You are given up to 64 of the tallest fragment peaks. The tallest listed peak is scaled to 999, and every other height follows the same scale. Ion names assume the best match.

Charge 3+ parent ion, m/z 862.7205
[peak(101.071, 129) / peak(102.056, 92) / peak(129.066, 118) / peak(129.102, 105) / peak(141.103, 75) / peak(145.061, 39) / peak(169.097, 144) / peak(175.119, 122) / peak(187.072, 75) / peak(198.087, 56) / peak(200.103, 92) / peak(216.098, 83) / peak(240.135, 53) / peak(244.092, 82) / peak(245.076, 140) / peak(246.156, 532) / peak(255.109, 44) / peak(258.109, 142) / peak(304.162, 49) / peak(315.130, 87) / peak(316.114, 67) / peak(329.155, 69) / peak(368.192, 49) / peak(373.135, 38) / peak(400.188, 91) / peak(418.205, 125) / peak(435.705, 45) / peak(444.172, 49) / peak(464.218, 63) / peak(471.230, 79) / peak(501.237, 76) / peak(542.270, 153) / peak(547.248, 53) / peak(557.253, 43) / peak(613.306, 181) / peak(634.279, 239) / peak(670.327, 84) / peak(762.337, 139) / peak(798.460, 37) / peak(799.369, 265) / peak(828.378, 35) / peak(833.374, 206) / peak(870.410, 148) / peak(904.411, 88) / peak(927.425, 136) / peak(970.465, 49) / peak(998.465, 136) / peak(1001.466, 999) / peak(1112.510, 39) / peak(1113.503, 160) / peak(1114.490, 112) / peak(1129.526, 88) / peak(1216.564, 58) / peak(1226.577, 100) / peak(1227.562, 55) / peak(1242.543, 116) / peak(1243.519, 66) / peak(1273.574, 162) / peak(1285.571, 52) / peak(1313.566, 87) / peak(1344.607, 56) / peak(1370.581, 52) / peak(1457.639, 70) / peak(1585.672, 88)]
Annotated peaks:
101.07 Imm-Q
102.06 Imm-E
129.07 AG internal
141.10 PA-CO internal
145.06 GS internal
169.10 PA internal
175.12 y1
187.07 DA internal
198.09 SQ-H2O internal
200.10 AQ internal
216.10 SQ internal
240.14 PAA internal
244.09 GDA internal
245.08 DE internal
246.16 y2
258.11 DAA internal
315.13 GDAA internal
316.11 ADE internal
329.16 b3
368.19 QPAA internal
373.14 GADE internal
400.19 b4
418.21 y4
435.71 b10²⁺
464.22 b11²⁺
471.23 b5
501.24 y10²⁺
542.27 b6
547.25 y5
557.25 b13²⁺
613.31 b7
634.28 y6
670.33 b8
762.34 y7
799.37 b9
833.37 y8
870.41 b10
904.41 y9
927.43 b11
970.47 a12
998.47 b12
1001.47 y10
1112.51 y11-NH3
1113.50 b13
1129.53 y11
1216.56 y12
1242.54 b14
1273.57 y13
1285.57 a15
1313.57 b15
1344.61 y14
1370.58 b16
1457.64 b17
1585.67 b18
Top hit: RGDAAAAGEAGADEAGSQPAAQSEGDAR
Estimated confidence: 99%
Next best: n/a
Modified residues: none; Theoretical neutral mass: 2585.1338 Da; Matched intensity: 91%; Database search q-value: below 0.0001; Protein: Pseudouridine synthase (L490_3082, A0ABR4R904); Location: 50-77; Precursor neutral mass: 2585.140 Da

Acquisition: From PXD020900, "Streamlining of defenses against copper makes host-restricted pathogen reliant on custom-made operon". The sample comes from Bordetella bronchiseptica. Experimental condition: material: cells; medium: Stainer-Scholte medium. Digestion of the proteins employed trypsin. The peptides were measured on Q Exactive.